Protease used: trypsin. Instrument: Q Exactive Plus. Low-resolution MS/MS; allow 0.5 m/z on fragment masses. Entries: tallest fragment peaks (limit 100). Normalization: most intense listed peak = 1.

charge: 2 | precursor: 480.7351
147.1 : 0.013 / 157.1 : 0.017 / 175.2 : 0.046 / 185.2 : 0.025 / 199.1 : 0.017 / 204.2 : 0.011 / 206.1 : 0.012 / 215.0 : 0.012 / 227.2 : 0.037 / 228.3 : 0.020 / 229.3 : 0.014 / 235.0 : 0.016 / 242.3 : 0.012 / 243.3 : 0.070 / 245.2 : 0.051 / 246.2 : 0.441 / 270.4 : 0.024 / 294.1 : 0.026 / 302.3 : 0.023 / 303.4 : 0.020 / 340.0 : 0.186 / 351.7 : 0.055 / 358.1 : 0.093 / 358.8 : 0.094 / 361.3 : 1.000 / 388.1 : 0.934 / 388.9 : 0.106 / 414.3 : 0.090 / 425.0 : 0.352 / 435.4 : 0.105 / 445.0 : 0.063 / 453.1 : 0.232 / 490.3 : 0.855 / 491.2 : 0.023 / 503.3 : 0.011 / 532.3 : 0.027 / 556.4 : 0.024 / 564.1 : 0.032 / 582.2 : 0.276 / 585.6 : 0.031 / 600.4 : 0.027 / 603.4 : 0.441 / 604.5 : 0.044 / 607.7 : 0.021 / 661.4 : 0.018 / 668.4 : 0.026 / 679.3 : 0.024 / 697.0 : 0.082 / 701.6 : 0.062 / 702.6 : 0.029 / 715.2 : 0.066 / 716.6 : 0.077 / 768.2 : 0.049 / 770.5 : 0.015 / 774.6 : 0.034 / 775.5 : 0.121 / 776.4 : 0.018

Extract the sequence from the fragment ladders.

The 2+ precursor ion, m/z 480.7351, has neutral mass 959.456 Da.

y series read C-terminus first; origin at water plus a proton (19.018):
y1 175.2: +156.2 = R
y2 246.2: +71.0 = A
y3 361.3: +115.1 = D
y4 490.3: +129.0 = E
y5 603.4: +113.1 = L/I
y6 716.6: +113.2 = L/I
Remainder from the last y ion to MH+: 243.9 = a gap, perhaps D + E, or F + P, or L/I + M, or M(+15.99) + P

Series: b; read from: N-terminus; start: a proton (1.007):
b2 245.2: +244.2 = a gap, perhaps D + E, or F + P, or L/I + M, or M(+15.99) + P
b3 358.1: +112.9 = L/I
b5 600.4: +242.3 = a gap, perhaps E + L/I, or K/Q + N
Difference between MH+ less water and the last b ion: 342.1 = a gap, perhaps R + W

Sequence with mass gaps: [244.2 Da]LLEDAR. L = Leu or Ile.

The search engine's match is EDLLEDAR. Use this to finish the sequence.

244.2: ED, 244.070 by calculation
Calculated mass 959.456 Da; observed 959.456 Da.

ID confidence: 0.99
Peak annotations: y1 at 175.2 | b2-H2O at 227.2 | b2 at 245.2 | y2 at 246.2 | y5++ at 302.3 | b3 at 358.1 | y6++ at 358.8 | y3 at 361.3 | y4 at 490.3 | y4 13C at 491.2 | b5 at 600.4 | y5 at 603.4 | y5 13C at 604.5 | y6 at 716.6